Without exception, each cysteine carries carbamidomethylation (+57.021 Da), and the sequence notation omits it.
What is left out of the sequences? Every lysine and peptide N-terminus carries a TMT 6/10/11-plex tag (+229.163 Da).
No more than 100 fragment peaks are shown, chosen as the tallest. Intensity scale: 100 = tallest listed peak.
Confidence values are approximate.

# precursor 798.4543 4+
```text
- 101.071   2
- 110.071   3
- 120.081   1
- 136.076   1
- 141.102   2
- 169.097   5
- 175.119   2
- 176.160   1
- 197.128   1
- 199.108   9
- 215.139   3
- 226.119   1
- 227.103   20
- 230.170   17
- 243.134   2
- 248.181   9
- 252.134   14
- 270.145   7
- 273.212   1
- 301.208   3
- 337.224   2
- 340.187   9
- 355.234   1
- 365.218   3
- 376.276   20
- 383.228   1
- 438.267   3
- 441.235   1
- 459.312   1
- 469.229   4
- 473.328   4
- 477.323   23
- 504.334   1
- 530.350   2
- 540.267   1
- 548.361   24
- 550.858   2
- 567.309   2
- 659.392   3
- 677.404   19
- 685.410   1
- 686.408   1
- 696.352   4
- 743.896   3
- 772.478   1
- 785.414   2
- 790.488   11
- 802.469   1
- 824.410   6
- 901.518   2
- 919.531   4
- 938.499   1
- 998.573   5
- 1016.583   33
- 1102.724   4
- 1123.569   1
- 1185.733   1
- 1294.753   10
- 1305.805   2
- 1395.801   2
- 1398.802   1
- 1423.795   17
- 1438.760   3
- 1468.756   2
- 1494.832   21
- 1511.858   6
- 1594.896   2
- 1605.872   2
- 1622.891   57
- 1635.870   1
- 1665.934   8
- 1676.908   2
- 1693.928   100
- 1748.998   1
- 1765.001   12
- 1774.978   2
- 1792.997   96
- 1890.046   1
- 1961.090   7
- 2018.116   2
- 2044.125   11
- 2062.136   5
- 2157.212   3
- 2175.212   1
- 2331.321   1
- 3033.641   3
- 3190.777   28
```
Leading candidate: AHEEQLKEAQAVPATLPELEATK, very strong, 99%
Mods: only the fixed ones | Chemical formula: C133[13C]12H239N32[15N]3O44 | Calculated mass: 3189.7854 Da | Precursor mass error: +0.9 ppm | Intensity explained: 91% | Cleavages seen: 21 of 22 | Taxon: Homo sapiens | Precursor neutral mass: 3189.788 Da | Order taken from the database: L6-K7
Fragment ions: y1 376.28 | y2 477.32 | y3 548.36 | y4 677.40 | y5 790.49 | y6 919.53 | y7 1016.58 | y11 1398.80 | b1 301.21 | b2 438.27 | b3 567.31 | b4 696.35 | b5 824.41 | b7 1294.75 | b8 1423.80 | b9 1494.83 | b10 1622.89 | b11 1693.93 | b12 1793.00 | b13 1890.05 | b14 1961.09 | b15 2062.14 | b16 2175.21 | y2-H2O 459.31 | y3-H2O 530.35 | y4-H2O 659.39 | y5-H2O 772.48 | y6-H2O 901.52 | y7-H2O 998.57 | b10-NH3 1605.87 | b11-NH3 1676.91 | b12-H2O 1774.98 | b15-H2O 2044.13 | b16-H2O 2157.21 | a1 273.21 | a8 1395.80 | a10 1594.90 | a11 1665.93 | a12 1765.00 | precursor 3190.78 | int. PA-CO 141.10 | int. PA 169.10 | int. VP 197.13 | int. PE-CO 199.11 | int. TL 215.14 | int. PE 227.10 | int. EL 243.13 | int. PAT-H2O 252.13 | int. PAT 270.15 | int. LPE 340.19 | int. PATL 383.23 | int. TLPE 441.24 | int. PELE 469.23 | int. PELEA 540.27 | int. KEAQ 686.41 | immonium Q 101.07 | immonium H 110.07 | cleaved tag 230.17

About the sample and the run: The sample was prepared from Homo sapiens. Experimental condition: material: esophageal biopsy; multiplexed: Barrett's esophagus, paired adjacent normal and non-Barrett's control biopsies. Enzyme used for proteolysis: trypsin. Instrument | Q Exactive HF-X. Where isotope peaks gave a fragment's charge, it was converted to its singly charged m/z.